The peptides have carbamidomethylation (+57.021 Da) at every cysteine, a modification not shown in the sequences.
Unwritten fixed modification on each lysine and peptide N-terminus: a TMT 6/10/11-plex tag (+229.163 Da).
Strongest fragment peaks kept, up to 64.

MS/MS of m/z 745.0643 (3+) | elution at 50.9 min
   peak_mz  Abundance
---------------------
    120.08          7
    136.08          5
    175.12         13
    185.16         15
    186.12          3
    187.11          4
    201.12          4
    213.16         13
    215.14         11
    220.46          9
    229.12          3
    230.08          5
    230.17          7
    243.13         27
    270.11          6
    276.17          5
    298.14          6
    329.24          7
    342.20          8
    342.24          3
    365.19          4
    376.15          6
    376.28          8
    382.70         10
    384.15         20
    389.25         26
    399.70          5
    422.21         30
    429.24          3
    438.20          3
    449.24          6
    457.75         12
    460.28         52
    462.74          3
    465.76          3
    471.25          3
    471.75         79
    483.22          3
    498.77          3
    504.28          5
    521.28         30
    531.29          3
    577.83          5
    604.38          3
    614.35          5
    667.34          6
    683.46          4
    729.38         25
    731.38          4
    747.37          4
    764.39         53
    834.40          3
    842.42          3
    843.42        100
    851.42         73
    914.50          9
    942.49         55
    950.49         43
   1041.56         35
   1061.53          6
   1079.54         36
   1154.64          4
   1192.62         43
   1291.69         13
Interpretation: VMPGDNVVIEVSPYDLTR
Confidence: 99%
Modifications: only the fixed ones
Calculated monoisotopic mass: 2232.1663 Da
Mass error: +2.1 ppm
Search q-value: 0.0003
From protein: Translation initiation factor IF-1 (infA, A0A6P1ZG19)
Residues: 47-64
Stretches of unproven order: P3-G4
Peak labels:
175.12: y1 +R
276.17: y2 +T
389.25: y3 +L
504.28: y4 +D
667.34: y5 +Y
764.39: y6 +P
382.70: y6^2+
851.42: y7 +S
950.49: y8 +V
1079.54: y9 +E
1192.62: y10 +I
1291.69: y11 +V
329.24: b1 +V
460.28: b2 +M
614.35: b4 +PG
729.38: b5 +D
843.42: b6 +N
942.49: b7 +V
1041.56: b8 +V
1154.64: b9 +I
186.12: y3-18^2+
747.37: y6-17
834.40: y7-17
1061.53: y9-18
914.50: a7
185.16: int(VI-28)
187.11: int(VS)
201.12: int(EV-28)
213.16: int(VI)
215.14: int(LT)
229.12: int(EV)
230.08: int(DN)
243.13: int(IE)
270.11: int(PGD)
342.20: int(VIE)
376.15: int(PYD)
384.15: int(PGDN)
429.24: int(IEVS)
483.22: int(PGDNV)
136.08: imm(Y)
230.17: whole tag

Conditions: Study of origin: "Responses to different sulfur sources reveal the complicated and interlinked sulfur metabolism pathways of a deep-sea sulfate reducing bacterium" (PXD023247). The sample was prepared from Oceanidesulfovibrio marinus. Conditions of this sample: run type: fraction series; strain: CS1; material: cells. The peptides come from proteins digested with trypsin. The spectra come from Q Exactive Plus, and fragmentation was by HCD.